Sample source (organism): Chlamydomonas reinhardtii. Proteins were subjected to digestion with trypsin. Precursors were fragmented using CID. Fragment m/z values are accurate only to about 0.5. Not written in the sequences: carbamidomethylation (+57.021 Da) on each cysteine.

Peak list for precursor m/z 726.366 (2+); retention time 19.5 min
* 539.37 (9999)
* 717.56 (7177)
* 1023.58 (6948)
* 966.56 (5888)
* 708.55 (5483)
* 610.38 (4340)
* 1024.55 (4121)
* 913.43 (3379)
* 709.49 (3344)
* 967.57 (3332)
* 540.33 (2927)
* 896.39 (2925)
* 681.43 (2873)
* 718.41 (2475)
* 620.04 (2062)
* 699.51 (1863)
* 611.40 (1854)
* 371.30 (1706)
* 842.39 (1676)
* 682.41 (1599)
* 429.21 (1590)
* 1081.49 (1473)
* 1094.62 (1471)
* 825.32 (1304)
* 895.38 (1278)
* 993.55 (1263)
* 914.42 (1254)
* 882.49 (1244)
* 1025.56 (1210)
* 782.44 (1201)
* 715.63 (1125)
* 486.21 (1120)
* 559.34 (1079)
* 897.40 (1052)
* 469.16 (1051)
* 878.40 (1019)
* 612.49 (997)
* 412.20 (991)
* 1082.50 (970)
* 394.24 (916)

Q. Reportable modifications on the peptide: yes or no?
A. Nope.

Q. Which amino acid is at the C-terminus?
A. Arginine (R)

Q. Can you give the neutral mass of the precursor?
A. The value is 1450.717 Da, the product of (m/z − 1.00728) and 2.

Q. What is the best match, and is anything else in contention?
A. {"GGENAGPSTAAPAPVR": "99%"}

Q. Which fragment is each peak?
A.
mz,ion
371.30,y3
412.20,b5-NH3
429.21,b5
469.16,b6-NH3
486.21,b6
539.37,y5
540.33,y5 isotope
610.38,y6
611.40,y6 isotope
681.43,y7
682.41,y7 isotope
717.56,precursor-H2O++
782.44,y8
825.32,b10-NH3
842.39,b10
895.38,b11-H2O
896.39,b11-NH3
897.40,b11-NH3 isotope
913.43,b11
914.42,b11 isotope
966.56,y10
967.57,y10 isotope
993.55,b12-NH3
1023.58,y11
1024.55,y11 isotope
1081.49,b13
1082.50,b13 isotope
1094.62,y12

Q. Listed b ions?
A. b5, b6, b10, b11 and b13.

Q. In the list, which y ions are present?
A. y3, y5, y6, y7, y8, y10, y11 and y12.

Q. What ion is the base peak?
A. mz=539.37; ion=y5; description=the last 5 residues (PAPVR), charge 1+